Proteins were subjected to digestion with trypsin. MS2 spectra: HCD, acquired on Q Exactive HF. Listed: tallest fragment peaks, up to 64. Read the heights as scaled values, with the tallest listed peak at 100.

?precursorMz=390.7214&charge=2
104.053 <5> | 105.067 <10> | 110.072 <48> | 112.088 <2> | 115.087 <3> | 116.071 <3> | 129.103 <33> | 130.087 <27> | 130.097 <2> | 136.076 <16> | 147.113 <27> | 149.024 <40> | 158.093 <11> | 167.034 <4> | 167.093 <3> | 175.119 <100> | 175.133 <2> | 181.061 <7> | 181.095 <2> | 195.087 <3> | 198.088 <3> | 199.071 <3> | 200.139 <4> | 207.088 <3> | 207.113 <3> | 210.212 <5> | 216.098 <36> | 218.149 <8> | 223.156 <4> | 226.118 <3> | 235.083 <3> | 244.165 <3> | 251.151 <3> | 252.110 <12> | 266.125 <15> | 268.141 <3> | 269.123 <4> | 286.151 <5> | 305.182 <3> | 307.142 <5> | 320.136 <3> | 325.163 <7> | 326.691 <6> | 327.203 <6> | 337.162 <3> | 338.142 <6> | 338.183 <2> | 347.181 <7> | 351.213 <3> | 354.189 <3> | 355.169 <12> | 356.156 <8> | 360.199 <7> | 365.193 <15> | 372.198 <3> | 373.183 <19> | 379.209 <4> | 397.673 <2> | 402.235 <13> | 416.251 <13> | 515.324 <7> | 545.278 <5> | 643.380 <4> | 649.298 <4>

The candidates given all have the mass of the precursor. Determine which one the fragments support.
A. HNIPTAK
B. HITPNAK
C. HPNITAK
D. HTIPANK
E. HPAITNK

Chosen: A (HNIPTAK). Matching b and y ions: 6 for A, 4 for B, 3 for C, 2 for D and 2 for E.

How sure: 0.99
What each peak is: 110.072: imm H; 129.103: y1-H2O; 130.087: y1-NH3; 147.113: y1; 365.193: b3; 416.251: y4; 252.110: b2; 218.149: y2; 347.181: b3-H2O; 545.278: b5-H2O; 643.380: y6; 200.139: y2-H2O; 235.083: b2-NH3